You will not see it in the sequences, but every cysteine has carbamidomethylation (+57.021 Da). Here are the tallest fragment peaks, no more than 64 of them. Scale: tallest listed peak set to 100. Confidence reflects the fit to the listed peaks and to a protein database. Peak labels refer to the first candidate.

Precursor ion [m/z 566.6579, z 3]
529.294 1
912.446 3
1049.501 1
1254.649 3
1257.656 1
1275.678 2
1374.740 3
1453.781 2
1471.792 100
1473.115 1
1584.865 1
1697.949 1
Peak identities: y7 912.446, y8 +H 1049.501, y10 +LI 1275.678, y11 +V 1374.740, y12 +P 1471.792, y13 +L 1584.865, y10-H2O 1257.656, y12-H2O 1453.781
Likeliest peptide: LLPVLIHTFW[Dioxidation]IDAK 35%; something unlisted 65%

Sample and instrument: Source organism: Mus musculus. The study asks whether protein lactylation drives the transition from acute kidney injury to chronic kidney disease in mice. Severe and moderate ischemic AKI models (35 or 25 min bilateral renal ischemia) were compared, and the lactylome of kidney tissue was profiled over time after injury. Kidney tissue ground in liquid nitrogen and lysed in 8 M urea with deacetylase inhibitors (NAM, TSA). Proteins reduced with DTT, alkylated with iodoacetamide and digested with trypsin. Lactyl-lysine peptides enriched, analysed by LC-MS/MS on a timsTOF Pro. Experimental condition: material: kidney. Protease used: trypsin. Source instrument: timsTOF Pro. Charge deconvolution was applied to those fragments whose charge was readable.